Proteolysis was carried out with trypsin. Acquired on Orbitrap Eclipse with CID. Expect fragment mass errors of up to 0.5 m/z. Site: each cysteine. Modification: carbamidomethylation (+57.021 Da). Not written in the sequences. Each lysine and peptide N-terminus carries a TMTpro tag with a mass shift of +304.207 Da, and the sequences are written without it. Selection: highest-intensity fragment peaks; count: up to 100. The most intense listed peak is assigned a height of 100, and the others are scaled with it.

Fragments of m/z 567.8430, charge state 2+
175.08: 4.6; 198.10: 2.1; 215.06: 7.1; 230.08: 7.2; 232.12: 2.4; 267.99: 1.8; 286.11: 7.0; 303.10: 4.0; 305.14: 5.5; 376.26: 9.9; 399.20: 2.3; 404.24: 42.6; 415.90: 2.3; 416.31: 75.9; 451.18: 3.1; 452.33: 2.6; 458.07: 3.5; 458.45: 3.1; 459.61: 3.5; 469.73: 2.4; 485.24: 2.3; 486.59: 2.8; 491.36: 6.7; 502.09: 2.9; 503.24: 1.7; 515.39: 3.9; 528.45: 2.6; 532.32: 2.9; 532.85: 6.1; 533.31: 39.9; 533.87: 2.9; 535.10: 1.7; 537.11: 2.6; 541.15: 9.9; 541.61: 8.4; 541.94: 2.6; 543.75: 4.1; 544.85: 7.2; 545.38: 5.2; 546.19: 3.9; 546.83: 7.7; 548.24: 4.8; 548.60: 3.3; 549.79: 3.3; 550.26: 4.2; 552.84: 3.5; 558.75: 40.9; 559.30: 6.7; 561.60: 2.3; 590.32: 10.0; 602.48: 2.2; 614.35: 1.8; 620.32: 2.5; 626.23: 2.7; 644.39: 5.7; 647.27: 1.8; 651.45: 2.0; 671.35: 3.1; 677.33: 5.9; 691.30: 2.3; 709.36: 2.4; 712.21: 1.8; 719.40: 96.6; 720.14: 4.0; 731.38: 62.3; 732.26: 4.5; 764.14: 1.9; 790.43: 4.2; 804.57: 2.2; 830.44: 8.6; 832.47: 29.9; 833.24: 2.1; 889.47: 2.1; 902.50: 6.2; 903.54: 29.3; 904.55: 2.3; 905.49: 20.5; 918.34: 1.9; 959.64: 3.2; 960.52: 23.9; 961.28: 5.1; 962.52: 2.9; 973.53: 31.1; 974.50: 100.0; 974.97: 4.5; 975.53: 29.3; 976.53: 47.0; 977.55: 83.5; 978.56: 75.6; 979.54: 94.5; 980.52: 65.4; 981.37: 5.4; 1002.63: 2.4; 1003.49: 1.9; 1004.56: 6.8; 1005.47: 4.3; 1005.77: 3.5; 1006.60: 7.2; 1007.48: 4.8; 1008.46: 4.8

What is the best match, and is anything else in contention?
#1 VSVEIAGR - 99%

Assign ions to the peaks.
y1: 175.08
y2-NH3: 215.06
y2: 232.12
y3-NH3: 286.11
y3: 303.10
a1: 376.26
y4-NH3: 399.20
b1: 404.24
y4: 416.31
b2: 491.36
p-H2O 2+: 558.75
b3: 590.32
y6: 644.39
b4: 719.40
y7: 731.38
y7 M+1: 732.26
b5: 832.47
b6: 903.54
b6 M+1: 904.55
b7: 960.52

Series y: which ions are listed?
y1, y2, y3, y4, y6 and y7.

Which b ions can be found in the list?
b1, b2, b3, b4, b5, b6 and b7.

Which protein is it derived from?
Peptidase M14 domain-containing protein (KY5_2482, A0A291Q6T9), residues 128 to 135; it is shared, with other genes numbering 1.

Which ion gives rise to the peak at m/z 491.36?
What appears at m/z 491.36 is b2, namely the first 2 residues (VS), charge 1+.